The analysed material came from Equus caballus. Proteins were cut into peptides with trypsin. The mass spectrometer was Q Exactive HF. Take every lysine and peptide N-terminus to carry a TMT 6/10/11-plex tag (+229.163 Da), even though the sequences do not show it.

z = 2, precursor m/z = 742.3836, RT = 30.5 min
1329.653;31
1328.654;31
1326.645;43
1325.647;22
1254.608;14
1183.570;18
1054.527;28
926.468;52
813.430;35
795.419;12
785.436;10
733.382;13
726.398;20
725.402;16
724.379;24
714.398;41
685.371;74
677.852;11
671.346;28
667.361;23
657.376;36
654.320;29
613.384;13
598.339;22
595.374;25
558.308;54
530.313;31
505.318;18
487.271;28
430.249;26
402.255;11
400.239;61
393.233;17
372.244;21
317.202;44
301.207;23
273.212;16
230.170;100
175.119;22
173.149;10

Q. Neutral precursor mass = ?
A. 1482.753 Da [(m/z − 1.00728) × 2].

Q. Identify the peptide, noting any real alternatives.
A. AEGAPASPPGSGTR, confident, 99%

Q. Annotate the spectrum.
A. 175.12: y1, 671.35: y7, 926.47: y10, 1054.53: y12, 1183.57: y13, 301.21: b1, 430.25: b2, 487.27: b3, 558.31: b4, 726.40: b6, 813.43: b7, 654.32: y7-17, 795.42: b7-18, 273.21: a1, 402.26: a2, 530.31: a4, 785.44: a7, 733.38: p-18^2, 230.17: cleaved tag

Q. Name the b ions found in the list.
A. b1, b2, b3, b4, b6 and b7.